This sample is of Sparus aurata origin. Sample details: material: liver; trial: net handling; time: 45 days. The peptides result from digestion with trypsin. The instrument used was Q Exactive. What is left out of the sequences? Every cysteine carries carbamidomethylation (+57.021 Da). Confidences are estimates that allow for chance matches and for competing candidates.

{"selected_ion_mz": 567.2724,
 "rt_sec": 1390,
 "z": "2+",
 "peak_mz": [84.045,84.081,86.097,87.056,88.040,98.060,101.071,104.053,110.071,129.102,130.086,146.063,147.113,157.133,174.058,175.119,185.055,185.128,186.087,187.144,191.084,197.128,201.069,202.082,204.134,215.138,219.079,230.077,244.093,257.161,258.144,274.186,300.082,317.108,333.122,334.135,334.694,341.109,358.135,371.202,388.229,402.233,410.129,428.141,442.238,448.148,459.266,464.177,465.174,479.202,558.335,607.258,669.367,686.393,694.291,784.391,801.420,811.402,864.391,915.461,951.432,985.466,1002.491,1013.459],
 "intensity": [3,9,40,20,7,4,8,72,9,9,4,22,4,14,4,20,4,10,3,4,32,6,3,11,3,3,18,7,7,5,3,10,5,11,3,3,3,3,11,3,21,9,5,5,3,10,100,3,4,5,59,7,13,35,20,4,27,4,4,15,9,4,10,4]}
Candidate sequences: {"MSNDQVANVR": "99%"}
PTMs: none
Calculated mass: 1132.5295 Da
Matched intensity: 69%
Bonds covered: 9 of 9
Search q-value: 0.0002
Source protein: Protein phosphatase 2, regulatory subunit A, beta b (PPP2R1B, A0A671WF64)
Residues: 586-595
Organism: Sparus aurata
Order taken from the database: none
Peak assignments:
- 84.045: Imm-Q-NH3
- 87.056: Imm-N
- 88.040: Imm-D
- 101.071: Imm-Q
- 104.053: Imm-M
- 175.119: y1
- 186.087: internal AN
- 191.084: a2
- 201.069: b2-H2O
- 202.082: internal SN
- 219.079: b2
- 230.077: internal ND
- 244.093: internal DQ
- 257.161: y2-NH3
- 274.186: y2
- 317.108: internal SND
- 333.122: b3
- 358.135: internal NDQ
- 371.202: y3-NH3
- 388.229: y3
- 442.238: y4-NH3
- 448.148: b4
- 459.266: y4
- 558.335: y5
- 669.367: y6-NH3
- 686.393: y6
- 784.391: y7-NH3
- 801.420: y7
- 915.461: y8
- 985.466: y9-NH3
- 1002.491: y9